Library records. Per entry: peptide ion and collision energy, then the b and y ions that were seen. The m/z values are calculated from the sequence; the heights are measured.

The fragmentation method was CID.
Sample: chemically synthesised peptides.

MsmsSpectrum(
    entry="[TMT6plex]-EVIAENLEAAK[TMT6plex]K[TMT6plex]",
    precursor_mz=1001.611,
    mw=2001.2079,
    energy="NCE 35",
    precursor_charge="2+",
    peak_list=[(359.213, 35, "b1"), (376.276, 21, "y1"), (458.281, 56, "b2"), (559.371, 2, "y6++"), (571.365, 60, "b3"), (616.392, 18, "y7++"), (642.402, 46, "b4"), (680.914, 6, "y8++"), (716.432, 13, "y9++"), (733.534, 50, "y2"), (771.445, 62, "b5"), (772.974, 24, "y10++"), (804.571, 43, "y3"), (813.977, 34, "b11++"), (822.508, 52, "y11++"), (875.608, 100, "y4"), (885.488, 65, "b6"), (1004.650, 4, "y5"), (1117.734, 27, "y6"), (1127.615, 71, "b8"), (1198.652, 34, "b9"), (1231.777, 66, "y7"), (1269.689, 29, "b10"), (1360.820, 47, "y8"), (1431.857, 82, "y9"), (1544.941, 37, "y10"), (1626.947, 27, "b11"), (1644.010, 19, "y11")]
)

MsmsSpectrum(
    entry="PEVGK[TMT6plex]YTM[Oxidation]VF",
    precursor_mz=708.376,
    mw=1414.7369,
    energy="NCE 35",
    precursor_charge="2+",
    peak_list=[(227.103, 3, "b2"), (326.171, 3, "b3"), (370.729, 1, "b5++"), (412.190, 2, "y3"), (452.260, 2, "b6++"), (502.784, 4, "b7++"), (513.238, 2, "y4"), (517.283, 2, "y6++"), (545.794, 1, "y7++"), (576.302, 16, "b8++"), (595.328, 10, "y8++"), (625.836, 44, "b9++"), (659.849, 2, "y9++"), (676.301, 100, "y5"), (740.450, 6, "b5"), (903.514, 7, "b6"), (1004.561, 4, "b7"), (1090.580, 5, "y7"), (1189.649, 3, "y8")]
)

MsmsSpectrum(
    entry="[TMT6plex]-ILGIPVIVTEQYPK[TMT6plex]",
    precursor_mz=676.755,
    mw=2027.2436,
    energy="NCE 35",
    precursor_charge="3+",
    peak_list=[(343.254, 1, "b1"), (376.276, 7, "y1"), (382.729, 1, "y4++"), (456.338, 1, "b2"), (473.328, 100, "y2"), (497.774, 3, "y6++"), (513.360, 2, "b3"), (547.308, 3, "y7++"), (603.850, 2, "y8++"), (626.444, 12, "b4"), (636.392, 25, "y3"), (653.384, 2, "y9++"), (764.450, 11, "y4"), (822.565, 5, "b6"), (893.493, 3, "y5"), (935.649, 9, "b7"), (994.541, 2, "y6"), (1034.718, 11, "b8"), (1135.765, 2, "b9"), (1264.808, 2, "b10")]
)

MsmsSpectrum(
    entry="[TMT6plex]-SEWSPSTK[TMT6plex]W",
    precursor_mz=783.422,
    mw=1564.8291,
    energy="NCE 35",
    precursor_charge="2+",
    peak_list=[(317.202, 13, "b1"), (446.245, 57, "b2"), (562.355, 15, "y2"), (625.324, 1, "y8++"), (632.324, 41, "b3"), (663.403, 11, "y3"), (681.377, 60, "b8++"), (719.356, 65, "b4"), (750.435, 9, "y4"), (816.409, 1, "b5"), (847.488, 100, "y5"), (903.441, 7, "b6"), (934.520, 58, "y6"), (1004.489, 7, "b7"), (1120.599, 47, "y7"), (1249.641, 11, "y8")]
)

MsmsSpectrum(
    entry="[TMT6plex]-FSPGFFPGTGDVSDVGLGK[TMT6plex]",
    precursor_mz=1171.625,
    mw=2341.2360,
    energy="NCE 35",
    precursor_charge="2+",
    peak_list=[(376.276, 11, "y1"), (377.239, 11, "b1"), (433.297, 15, "y2"), (464.271, 27, "b2"), (546.381, 5, "y3"), (561.323, 2, "b3"), (603.403, 30, "y4"), (618.345, 9, "b4"), (667.362, 1, "y12++"), (702.471, 69, "y5"), (715.888, 11, "y13++"), (765.413, 42, "b5"), (789.422, 5, "y14++"), (817.498, 8, "y6"), (904.530, 16, "y7"), (912.482, 86, "b6"), (939.994, 23, "y17++"), (1003.599, 55, "y8"), (1009.534, 2, "b7"), (1066.556, 9, "b8"), (1118.625, 16, "y9"), (1175.647, 2, "y10"), (1224.625, 4, "b10"), (1276.695, 11, "y11"), (1333.716, 12, "y12"), (1339.652, 38, "b11"), (1430.769, 100, "y13"), (1438.720, 8, "b12"), (1525.752, 5, "b13"), (1577.837, 26, "y14"), (1640.779, 58, "b14"), (1724.906, 4, "y15"), (1739.848, 13, "b15"), (1781.927, 3, "y16"), (1796.869, 4, "b16"), (1878.980, 39, "y17"), (1909.953, 9, "b17"), (1966.012, 12, "y18"), (1966.975, 9, "b18")]
)

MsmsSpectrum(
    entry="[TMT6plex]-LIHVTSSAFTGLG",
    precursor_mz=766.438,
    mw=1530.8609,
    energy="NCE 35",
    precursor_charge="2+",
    peak_list=[(343.254, 1, "b1"), (347.193, 2, "y4"), (440.776, 3, "b6++"), (456.338, 3, "b2"), (484.292, 3, "b7++"), (494.261, 3, "y5"), (519.811, 13, "b8++"), (565.298, 2, "y6"), (593.397, 23, "b3"), (643.869, 28, "b10++"), (652.330, 2, "y7"), (672.380, 100, "b11++"), (692.466, 12, "b4"), (728.922, 52, "b12++"), (739.362, 8, "y8"), (793.513, 4, "b5"), (840.410, 2, "y9"), (880.545, 3, "b6"), (939.478, 2, "y10"), (967.577, 2, "b7"), (1038.615, 8, "b8"), (1076.537, 1, "y11"), (1185.683, 9, "b9"), (1343.752, 1, "b11")]
)

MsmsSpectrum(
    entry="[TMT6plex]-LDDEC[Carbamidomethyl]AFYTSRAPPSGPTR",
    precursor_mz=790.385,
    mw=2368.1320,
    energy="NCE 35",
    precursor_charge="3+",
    peak_list=[(307.666, 1, "y6++"), (343.254, 11, "b1"), (356.193, 4, "y7++"), (373.219, 1, "y3"), (430.241, 7, "y4"), (458.281, 25, "b2"), (469.762, 3, "y9++"), (513.278, 6, "y10++"), (517.273, 7, "y5"), (563.802, 6, "y11++"), (573.308, 51, "b3"), (614.326, 11, "y6"), (645.333, 7, "y12++"), (702.351, 15, "b4"), (711.378, 54, "y7"), (718.868, 10, "y13++"), (754.386, 19, "y14++"), (782.416, 18, "y8"), (794.369, 11, "b11++"), (829.888, 24, "b12++"), (834.402, 33, "y15++"), (862.381, 10, "b5"), (878.414, 8, "b13++"), (898.923, 100, "y16++"), (926.940, 6, "b14++"), (933.419, 26, "b6"), (938.517, 3, "y9"), (956.436, 61, "y17++"), (970.456, 22, "b15++"), (998.967, 18, "b16++"), (1013.950, 17, "y18++"), (1025.549, 6, "y10"), (1047.494, 3, "b17++"), (1080.487, 22, "b7"), (1098.017, 32, "b18++"), (1126.596, 1, "y11"), (1243.550, 10, "b8"), (1289.660, 1, "y12"), (1344.598, 1, "b9"), (1431.630, 1, "b10")]
)

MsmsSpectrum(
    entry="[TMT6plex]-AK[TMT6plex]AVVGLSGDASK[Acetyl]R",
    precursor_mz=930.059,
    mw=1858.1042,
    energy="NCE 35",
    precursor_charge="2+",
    peak_list=[(301.207, 3, "b1"), (345.224, 2, "y2"), (432.257, 3, "y3"), (503.294, 100, "y4"), (549.376, 2, "b7++"), (592.892, 2, "b8++"), (601.330, 3, "y12++"), (618.321, 4, "y5"), (621.403, 2, "b9++"), (658.465, 25, "b2"), (675.342, 8, "y6"), (678.916, 17, "b10++"), (714.435, 5, "b11++"), (729.502, 27, "b3"), (757.951, 5, "b12++"), (762.374, 15, "y7"), (779.959, 23, "y13++"), (828.571, 58, "b4"), (843.004, 12, "b13++"), (875.458, 8, "y8"), (932.480, 2, "y9"), (984.661, 17, "b6"), (1031.548, 23, "y10"), (1097.745, 18, "b7"), (1130.616, 16, "y11"), (1184.777, 9, "b8"), (1201.654, 23, "y12"), (1241.798, 4, "b9"), (1356.825, 99, "b10"), (1427.862, 5, "b11"), (1514.894, 6, "b12"), (1558.911, 5, "y13"), (1685.000, 11, "b13")]
)

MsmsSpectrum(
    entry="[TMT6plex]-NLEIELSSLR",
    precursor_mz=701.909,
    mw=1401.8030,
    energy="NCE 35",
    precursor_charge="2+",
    peak_list=[(288.203, 4, "y2"), (344.213, 35, "b1"), (375.235, 4, "y3"), (457.297, 21, "b2"), (462.267, 8, "y4"), (473.764, 3, "y8++"), (575.351, 76, "y5"), (586.340, 96, "b3"), (704.394, 2, "y6"), (817.478, 51, "y7"), (828.466, 100, "b5"), (941.551, 26, "b6"), (946.520, 35, "y8"), (1028.583, 18, "b7"), (1059.604, 33, "y9"), (1115.615, 7, "b8"), (1228.699, 9, "b9")]
)

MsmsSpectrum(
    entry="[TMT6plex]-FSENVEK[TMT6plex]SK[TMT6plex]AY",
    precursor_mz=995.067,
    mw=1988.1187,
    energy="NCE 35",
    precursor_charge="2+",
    peak_list=[(377.239, 7, "b1"), (464.271, 6, "b2"), (527.837, 8, "y5++"), (592.358, 4, "y6++"), (593.313, 15, "b3"), (610.376, 10, "y3"), (641.892, 4, "y7++"), (646.866, 6, "b7++"), (690.382, 6, "b8++"), (697.408, 19, "y4"), (698.914, 19, "y8++"), (707.356, 19, "b4"), (763.435, 2, "y9++"), (806.425, 31, "b5"), (869.011, 100, "b9++"), (904.530, 77, "b10++"), (935.467, 34, "b6"), (1054.666, 41, "y5"), (1183.709, 25, "y6"), (1282.777, 11, "y7"), (1292.725, 18, "b7"), (1379.757, 12, "b8"), (1396.820, 27, "y8"), (1525.863, 7, "y9"), (1612.895, 17, "y10")]
)

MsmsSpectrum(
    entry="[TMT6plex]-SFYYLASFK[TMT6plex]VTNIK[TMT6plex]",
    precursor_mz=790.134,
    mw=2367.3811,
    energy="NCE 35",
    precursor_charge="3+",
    peak_list=[(317.202, 20, "b1"), (376.276, 73, "y1"), (402.263, 1, "y5++"), (464.271, 34, "b2"), (489.360, 38, "y2"), (580.892, 40, "y6++"), (603.403, 39, "y3"), (627.334, 77, "b3"), (654.426, 34, "y7++"), (697.942, 85, "y8++"), (704.450, 100, "y4"), (733.461, 50, "y9++"), (783.442, 23, "b9++"), (790.003, 5, "y10++"), (803.519, 52, "y5"), (832.976, 58, "b10++"), (871.534, 37, "y11++"), (883.500, 22, "b11++"), (903.481, 49, "b5"), (940.522, 61, "b12++"), (953.066, 32, "y12++"), (974.518, 46, "b6"), (997.064, 46, "b13++"), (1026.600, 34, "y13++"), (1061.551, 33, "b7"), (1160.777, 13, "y6"), (1208.619, 4, "b8"), (1307.845, 9, "y7"), (1394.877, 10, "y8"), (1465.914, 4, "y9"), (1565.877, 4, "b9"), (1578.998, 3, "y10"), (1664.945, 4, "b10"), (1742.062, 1, "y11"), (1765.993, 2, "b11")]
)

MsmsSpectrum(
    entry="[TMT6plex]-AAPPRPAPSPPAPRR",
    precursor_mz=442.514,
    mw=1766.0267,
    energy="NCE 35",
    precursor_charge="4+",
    peak_list=[(175.119, 9, "y1"), (214.640, 5, "y3++"), (250.159, 2, "y4++"), (293.172, 4, "y8+++"), (298.685, 5, "y5++"), (301.207, 4, "b1"), (331.220, 3, "y2"), (347.211, 36, "y6++"), (349.202, 1, "y10+++"), (361.729, 54, "b5++"), (372.244, 24, "b2"), (390.727, 3, "y7++"), (401.235, 5, "y11+++"), (410.256, 9, "b6++"), (428.273, 38, "y3"), (433.586, 22, "y12+++"), (445.774, 9, "b7++"), (465.937, 7, "y13+++"), (469.297, 6, "b3"), (474.772, 7, "y9++"), (489.616, 8, "y14+++"), (494.301, 2, "b8++"), (499.310, 7, "y4"), (523.299, 91, "y10++"), (531.646, 14, "b14+++"), (537.817, 100, "b9++"), (566.350, 3, "b4"), (586.343, 2, "b10++"), (596.363, 16, "y5"), (634.869, 2, "b11++"), (649.876, 2, "y12++"), (670.388, 8, "b12++"), (693.415, 3, "y6"), (698.402, 3, "y13++"), (718.914, 2, "b13++")]
)